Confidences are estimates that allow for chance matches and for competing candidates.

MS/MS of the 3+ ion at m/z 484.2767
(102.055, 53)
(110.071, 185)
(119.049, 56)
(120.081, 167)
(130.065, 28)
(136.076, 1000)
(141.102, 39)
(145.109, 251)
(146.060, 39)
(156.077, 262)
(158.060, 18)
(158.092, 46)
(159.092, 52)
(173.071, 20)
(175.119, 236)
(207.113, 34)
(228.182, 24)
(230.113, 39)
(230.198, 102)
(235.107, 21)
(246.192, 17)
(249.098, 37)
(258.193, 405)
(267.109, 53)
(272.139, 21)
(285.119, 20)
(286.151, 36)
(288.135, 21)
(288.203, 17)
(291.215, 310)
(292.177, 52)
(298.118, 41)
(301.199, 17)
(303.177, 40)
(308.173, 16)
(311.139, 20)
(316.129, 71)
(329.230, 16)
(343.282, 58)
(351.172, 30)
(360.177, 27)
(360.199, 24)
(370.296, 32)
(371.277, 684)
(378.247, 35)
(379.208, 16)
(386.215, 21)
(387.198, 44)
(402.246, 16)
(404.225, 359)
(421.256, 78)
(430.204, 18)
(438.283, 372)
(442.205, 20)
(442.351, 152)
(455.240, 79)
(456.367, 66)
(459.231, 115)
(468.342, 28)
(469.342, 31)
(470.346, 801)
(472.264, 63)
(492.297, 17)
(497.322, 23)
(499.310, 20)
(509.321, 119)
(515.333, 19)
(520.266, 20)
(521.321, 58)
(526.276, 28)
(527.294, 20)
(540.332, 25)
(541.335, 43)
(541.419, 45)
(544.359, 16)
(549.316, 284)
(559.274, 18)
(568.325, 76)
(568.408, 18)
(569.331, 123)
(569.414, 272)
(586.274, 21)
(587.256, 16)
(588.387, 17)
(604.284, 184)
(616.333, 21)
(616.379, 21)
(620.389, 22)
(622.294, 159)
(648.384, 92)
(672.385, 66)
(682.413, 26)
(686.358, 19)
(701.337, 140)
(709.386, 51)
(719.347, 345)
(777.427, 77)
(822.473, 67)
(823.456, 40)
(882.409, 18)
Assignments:
- 136.076: imm. Y
- 145.109: intact tag
- 158.092: y1-NH3
- 159.092: imm. W
- 175.119: y1
- 230.113: internal TQ
- 230.198: a1
- 258.193: b1
- 286.151: y2-NH3
- 288.135: internal PW(+31.99)-CO
- 303.177: y2
- 316.129: internal PW(+31.99)
- 343.282: a2
- 351.172: y5-H2O(2+)
- 360.177: y5(2+)
- 371.277: b2
- 386.215: y3-H2O
- 387.198: y3-NH3
- 404.225: y3
- 442.351: a3
- 470.346: b3
- 541.419: a4
- 569.414: b4
- 604.284: y4-H2O
- 622.294: y4
- 701.337: y5-H2O
- 719.347: y5
- 882.409: y6
Ranked matches:
1. (+144.10)-LLVVYPW(+31.99)TQR	90%
Mods: an iTRAQ 4-plex tag on the N-terminus and dioxidation on W7 | Explained intensity: 58% | Bonds covered: 9 of 9 | Precursor neutral mass: 1449.808 Da | Residues the ladder does not order: none

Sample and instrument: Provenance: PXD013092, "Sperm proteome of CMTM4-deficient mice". The biological source of the sample is Mus musculus. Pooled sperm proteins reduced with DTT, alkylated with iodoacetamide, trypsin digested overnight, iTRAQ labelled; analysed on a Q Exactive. Experimental condition: material: sperm; itraq mix: Cmtm4 knockout and wild type. For digestion, trypsin was used. The mass spectrometer was Q Exactive.